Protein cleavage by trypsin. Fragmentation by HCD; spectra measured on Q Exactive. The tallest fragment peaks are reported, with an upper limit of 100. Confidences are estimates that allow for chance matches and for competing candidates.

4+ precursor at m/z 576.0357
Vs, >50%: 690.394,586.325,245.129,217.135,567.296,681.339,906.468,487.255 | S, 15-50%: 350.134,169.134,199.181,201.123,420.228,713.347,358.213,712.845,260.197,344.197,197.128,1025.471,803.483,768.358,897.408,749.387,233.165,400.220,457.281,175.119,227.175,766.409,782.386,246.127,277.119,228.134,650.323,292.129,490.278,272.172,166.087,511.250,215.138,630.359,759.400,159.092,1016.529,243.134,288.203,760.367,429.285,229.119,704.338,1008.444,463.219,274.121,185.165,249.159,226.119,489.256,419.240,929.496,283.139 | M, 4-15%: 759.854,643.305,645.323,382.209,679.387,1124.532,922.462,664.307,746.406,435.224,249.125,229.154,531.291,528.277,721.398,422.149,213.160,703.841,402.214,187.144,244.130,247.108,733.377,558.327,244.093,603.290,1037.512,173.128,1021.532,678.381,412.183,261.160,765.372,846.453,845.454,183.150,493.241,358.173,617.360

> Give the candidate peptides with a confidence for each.
VPFIEYQGDKVQDTNFC[Carbamidomethyl]IK, 99%

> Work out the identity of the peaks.
169.134 a_2
197.128 b_2
260.197 y_2
344.197 b_3
358.213 int(PFI)
400.220 int(GDKV)
402.214 y_3-H2O
420.228 y_3
422.149 int(NFC[Carbamidomethyl])
429.285 a_4
457.281 b_4
487.255 int(PFIE)
558.327 a_5
567.296 y_4
586.325 b_5
650.323 int(PFIEY)
664.307 y_5-NH3
681.339 y_5
703.841 y_12-H2O(2+)
704.338 y_12-NH3(2+)
712.845 y_12(2+)
713.347 y_12(2+) M+1
749.387 b_6
768.358 y_13-NH3(2+)
782.386 y_6
897.408 y_7
1008.444 y_8-NH3
1025.471 y_8
1124.532 y_9

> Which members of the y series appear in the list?
y2, y3, y4, y5, y6, y7, y8, y9 and y12.

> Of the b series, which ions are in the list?
b2, b3, b4, b5 and b6.

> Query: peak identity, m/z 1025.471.
What appears at m/z 1025.471 is y_8, namely the last 8 residues (QDTNFCIK), charge 1+.